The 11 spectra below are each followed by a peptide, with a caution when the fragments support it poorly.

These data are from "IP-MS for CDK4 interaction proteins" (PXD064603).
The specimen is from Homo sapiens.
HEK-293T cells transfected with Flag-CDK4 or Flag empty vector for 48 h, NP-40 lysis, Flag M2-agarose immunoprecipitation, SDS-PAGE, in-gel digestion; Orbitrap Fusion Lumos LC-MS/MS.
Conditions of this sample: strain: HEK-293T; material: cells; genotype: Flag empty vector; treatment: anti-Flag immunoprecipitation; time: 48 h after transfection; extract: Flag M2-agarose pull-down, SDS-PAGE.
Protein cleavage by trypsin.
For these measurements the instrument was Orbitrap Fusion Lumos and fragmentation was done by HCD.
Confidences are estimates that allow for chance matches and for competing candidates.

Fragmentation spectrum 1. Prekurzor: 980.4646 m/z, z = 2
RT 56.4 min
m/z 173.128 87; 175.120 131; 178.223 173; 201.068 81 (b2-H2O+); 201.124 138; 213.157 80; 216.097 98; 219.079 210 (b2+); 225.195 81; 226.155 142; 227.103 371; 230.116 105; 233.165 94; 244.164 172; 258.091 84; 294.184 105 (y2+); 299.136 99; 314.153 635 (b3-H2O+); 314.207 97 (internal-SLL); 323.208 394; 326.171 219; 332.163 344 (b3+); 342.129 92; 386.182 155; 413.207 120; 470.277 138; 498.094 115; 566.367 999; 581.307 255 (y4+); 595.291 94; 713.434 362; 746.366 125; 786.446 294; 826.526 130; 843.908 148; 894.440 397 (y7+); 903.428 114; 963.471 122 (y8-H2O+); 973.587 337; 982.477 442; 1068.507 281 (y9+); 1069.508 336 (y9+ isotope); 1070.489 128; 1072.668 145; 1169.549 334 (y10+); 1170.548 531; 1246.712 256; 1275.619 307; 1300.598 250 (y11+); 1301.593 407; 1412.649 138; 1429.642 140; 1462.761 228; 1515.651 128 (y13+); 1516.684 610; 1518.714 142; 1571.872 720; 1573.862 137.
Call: MSLLSQMTSSPTDC[Propionamide]LFK
Match confidence: 70%
Close rivals: none
Measured neutral mass: 1958.915 Da

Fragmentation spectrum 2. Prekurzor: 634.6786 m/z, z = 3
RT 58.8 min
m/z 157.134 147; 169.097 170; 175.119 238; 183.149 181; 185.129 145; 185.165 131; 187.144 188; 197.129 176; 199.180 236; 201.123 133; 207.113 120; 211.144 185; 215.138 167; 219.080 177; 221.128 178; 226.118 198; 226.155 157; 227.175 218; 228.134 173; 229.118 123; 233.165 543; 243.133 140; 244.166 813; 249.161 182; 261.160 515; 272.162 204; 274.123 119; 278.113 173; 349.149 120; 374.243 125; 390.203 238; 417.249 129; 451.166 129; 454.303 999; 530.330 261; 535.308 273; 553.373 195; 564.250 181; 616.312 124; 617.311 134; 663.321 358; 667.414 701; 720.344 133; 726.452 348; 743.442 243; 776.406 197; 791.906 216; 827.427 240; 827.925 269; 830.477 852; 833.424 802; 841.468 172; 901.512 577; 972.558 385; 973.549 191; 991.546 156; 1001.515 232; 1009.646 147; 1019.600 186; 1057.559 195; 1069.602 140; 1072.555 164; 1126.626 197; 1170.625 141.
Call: unassigned
Measured neutral mass: 1901.014 Da

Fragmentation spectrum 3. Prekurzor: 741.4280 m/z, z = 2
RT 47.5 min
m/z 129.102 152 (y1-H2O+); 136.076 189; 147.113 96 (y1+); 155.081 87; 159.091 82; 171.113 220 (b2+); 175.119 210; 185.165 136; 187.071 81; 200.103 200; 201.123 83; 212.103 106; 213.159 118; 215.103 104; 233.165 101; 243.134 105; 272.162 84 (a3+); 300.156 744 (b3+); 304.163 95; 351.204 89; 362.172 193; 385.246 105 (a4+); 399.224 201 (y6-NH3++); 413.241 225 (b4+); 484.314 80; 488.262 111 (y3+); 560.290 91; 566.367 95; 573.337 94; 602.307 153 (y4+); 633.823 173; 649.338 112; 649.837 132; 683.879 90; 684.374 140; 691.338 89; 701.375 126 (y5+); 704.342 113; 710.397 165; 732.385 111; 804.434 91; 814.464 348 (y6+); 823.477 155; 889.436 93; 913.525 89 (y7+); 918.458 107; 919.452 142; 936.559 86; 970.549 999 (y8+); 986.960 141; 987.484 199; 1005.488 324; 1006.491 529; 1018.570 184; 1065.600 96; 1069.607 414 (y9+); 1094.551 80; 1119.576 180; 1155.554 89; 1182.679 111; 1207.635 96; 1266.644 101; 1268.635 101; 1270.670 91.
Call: IGELVGVLVNH[Carbamidomethyl]FK
Match confidence: 50%
Close rivals: none
Measured neutral mass: 1480.841 Da

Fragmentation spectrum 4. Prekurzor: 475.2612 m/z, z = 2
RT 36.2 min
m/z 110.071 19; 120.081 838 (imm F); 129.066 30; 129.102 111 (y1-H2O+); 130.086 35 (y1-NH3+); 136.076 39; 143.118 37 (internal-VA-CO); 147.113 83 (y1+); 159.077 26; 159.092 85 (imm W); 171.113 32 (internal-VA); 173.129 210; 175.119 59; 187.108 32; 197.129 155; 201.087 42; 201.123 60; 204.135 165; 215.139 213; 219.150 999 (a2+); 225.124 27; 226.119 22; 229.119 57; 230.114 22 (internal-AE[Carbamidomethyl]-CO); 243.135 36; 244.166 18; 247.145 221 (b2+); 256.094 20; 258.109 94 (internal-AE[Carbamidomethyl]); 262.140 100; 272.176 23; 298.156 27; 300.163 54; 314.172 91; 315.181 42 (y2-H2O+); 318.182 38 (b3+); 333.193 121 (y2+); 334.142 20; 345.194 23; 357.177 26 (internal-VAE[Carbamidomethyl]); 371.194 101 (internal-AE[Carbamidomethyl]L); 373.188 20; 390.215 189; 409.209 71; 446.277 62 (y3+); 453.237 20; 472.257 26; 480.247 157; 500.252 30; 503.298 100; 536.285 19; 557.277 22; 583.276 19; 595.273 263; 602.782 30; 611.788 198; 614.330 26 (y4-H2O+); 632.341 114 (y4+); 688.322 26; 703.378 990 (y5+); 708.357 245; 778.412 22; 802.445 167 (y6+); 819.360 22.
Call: FVAE[Carbamidomethyl]LWK
Match confidence: 70%
Close rivals: none
Measured neutral mass: 948.508 Da

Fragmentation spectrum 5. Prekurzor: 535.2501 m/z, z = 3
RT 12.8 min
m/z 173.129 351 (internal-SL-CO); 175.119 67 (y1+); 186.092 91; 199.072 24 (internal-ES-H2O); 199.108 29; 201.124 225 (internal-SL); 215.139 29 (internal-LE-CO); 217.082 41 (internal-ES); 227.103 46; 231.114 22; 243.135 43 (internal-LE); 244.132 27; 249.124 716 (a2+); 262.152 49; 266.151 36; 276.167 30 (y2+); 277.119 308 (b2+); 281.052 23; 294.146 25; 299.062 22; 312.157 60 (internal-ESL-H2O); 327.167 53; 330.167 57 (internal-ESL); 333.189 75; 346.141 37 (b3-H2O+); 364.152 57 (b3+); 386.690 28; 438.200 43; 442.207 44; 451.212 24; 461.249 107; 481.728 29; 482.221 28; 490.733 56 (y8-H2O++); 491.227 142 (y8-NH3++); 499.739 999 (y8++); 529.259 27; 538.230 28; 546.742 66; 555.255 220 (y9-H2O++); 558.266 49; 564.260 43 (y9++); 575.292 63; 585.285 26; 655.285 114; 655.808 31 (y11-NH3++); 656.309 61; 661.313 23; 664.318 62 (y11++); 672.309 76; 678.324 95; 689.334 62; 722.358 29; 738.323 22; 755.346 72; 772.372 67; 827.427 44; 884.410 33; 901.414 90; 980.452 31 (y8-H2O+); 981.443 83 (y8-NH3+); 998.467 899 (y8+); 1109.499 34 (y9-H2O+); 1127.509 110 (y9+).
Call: FESLEECKKMCTR
Match confidence: 98%
Close rivals: none
Modified residues: none
Error: +5.0 ppm
Intensity explained: 72%
Protein: Tissue factor pathway inhibitor (TFPI, P10646)
Measured neutral mass: 1602.728 Da

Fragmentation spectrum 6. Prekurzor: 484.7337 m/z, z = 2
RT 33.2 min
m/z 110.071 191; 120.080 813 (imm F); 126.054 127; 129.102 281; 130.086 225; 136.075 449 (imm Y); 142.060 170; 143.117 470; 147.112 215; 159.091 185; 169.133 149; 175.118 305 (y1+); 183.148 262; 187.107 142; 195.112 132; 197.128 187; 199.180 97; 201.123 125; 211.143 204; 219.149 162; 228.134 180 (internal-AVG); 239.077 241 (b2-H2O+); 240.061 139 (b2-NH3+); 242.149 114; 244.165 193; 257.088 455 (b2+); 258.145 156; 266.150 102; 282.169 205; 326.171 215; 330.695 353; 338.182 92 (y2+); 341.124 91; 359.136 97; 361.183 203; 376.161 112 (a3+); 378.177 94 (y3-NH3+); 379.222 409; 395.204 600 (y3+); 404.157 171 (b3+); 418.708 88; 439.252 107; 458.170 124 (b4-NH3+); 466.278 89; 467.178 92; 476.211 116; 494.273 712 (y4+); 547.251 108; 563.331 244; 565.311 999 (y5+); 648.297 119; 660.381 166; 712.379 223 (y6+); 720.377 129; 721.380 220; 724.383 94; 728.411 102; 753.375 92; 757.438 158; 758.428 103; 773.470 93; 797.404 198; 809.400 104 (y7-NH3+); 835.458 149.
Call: [Formyl]-NNFAVGYR
Match confidence: 85%
Close rivals: none
Modified residues: formylation on the N-terminus
Error: +1.7 ppm
Intensity explained: 42%
Protein: Non-selective voltage-gated ion channel VDAC2 (VDAC2, P45880)
Measured neutral mass: 967.453 Da

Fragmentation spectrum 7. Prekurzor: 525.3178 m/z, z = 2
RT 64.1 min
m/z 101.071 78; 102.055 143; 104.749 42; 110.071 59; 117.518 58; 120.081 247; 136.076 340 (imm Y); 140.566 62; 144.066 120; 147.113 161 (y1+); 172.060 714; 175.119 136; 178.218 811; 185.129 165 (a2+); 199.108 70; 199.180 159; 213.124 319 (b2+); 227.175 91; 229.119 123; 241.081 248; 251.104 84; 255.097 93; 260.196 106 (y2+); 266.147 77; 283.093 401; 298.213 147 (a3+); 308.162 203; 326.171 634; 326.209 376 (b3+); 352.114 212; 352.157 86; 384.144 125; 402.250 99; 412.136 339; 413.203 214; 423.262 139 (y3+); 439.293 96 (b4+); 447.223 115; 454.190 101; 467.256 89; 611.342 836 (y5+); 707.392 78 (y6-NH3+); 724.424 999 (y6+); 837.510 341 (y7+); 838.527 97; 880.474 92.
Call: [Formyl]-ALLLSTYIK
Match confidence: 85%
Close rivals: none
Modified residues: formylation on the N-terminus
Error: +4.0 ppm
Intensity explained: 40%
Measured neutral mass: 1048.621 Da

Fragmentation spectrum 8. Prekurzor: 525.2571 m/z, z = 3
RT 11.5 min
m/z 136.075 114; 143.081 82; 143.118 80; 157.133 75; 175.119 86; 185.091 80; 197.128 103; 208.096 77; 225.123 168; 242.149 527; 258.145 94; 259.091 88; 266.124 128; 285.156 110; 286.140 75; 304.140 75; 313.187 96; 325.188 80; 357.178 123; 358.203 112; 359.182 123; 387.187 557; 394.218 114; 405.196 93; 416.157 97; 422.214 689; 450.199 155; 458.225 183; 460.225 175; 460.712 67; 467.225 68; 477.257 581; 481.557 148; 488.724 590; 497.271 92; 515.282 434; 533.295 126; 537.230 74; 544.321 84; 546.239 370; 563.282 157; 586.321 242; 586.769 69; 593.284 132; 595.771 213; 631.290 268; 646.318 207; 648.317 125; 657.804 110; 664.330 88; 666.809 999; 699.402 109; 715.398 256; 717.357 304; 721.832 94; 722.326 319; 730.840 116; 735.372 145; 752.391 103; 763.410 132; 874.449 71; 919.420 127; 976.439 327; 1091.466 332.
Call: no confident match
Measured neutral mass: 1572.749 Da

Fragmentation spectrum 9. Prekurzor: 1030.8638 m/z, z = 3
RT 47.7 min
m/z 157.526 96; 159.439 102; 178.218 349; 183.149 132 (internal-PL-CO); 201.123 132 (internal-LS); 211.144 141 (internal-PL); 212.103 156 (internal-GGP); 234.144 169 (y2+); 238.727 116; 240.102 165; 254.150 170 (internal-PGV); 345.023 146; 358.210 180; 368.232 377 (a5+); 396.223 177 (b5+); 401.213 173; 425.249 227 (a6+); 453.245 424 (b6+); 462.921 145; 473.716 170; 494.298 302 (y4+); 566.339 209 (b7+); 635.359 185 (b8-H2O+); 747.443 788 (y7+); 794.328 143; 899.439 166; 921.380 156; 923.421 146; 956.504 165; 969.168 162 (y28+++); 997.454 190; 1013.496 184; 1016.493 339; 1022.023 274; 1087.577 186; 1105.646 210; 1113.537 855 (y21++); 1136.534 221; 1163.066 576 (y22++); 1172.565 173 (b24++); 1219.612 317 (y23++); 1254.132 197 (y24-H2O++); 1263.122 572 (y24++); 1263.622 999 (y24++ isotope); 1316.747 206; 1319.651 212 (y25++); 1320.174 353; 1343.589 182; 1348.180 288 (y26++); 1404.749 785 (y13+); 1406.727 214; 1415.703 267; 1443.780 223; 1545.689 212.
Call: AGGPLGLSIVGGSDHSSH[Carbamidomethyl]PFGVQEPGVFISK
Match confidence: 15%
Close rivals: AGGPLGLSIVGGSDH[Carbamidomethyl]SSHPFGVQEPGVFISK - 15%; AGGPLGLSIVGGSD[Carbamidomethyl]HSSHPFGVQEPGVFISK - 10%
The doubt is over which residue is modified.
Measured neutral mass: 3089.570 Da

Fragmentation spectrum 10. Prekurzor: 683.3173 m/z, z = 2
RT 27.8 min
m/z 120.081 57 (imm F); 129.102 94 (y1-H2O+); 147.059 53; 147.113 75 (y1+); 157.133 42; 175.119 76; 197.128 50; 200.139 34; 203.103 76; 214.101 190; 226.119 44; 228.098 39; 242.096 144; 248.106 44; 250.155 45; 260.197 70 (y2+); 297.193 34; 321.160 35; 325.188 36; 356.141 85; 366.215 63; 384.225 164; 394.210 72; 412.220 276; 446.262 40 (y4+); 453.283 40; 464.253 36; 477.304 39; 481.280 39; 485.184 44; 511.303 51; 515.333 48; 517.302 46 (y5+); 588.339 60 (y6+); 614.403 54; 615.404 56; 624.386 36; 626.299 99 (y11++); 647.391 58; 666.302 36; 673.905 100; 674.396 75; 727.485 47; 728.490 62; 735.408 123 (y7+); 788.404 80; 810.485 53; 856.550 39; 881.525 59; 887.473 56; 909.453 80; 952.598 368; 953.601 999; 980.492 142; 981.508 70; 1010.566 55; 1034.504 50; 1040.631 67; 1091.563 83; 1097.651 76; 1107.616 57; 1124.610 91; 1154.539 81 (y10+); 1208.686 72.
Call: NPC[Carbamidomethyl]AM[Carbamidomethyl]FAAGEIK
Match confidence: 40%
Close rivals: none
Measured neutral mass: 1364.620 Da

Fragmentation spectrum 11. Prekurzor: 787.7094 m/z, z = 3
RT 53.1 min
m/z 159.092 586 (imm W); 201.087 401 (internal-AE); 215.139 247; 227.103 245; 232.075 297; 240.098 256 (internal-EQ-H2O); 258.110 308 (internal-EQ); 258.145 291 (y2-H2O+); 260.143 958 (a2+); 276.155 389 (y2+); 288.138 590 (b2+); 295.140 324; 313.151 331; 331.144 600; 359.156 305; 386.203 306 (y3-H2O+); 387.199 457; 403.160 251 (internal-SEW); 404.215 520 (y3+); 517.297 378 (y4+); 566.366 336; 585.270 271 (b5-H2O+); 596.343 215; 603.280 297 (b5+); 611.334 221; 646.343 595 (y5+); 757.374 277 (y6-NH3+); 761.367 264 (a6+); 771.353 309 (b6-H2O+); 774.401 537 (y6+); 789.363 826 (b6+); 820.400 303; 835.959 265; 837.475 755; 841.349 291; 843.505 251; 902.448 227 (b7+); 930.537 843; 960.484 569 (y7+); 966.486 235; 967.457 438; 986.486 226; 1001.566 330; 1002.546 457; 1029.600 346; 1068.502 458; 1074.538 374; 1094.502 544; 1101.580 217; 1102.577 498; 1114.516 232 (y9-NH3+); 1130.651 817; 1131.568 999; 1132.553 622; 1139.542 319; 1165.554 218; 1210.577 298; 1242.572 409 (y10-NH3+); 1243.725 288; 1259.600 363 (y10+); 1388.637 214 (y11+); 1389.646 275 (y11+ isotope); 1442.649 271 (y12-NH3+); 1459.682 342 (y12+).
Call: C[Propionamide]IVSEWIAEQGNWQEIQEK
Match confidence: 75%
Close rivals: none
Measured neutral mass: 2360.106 Da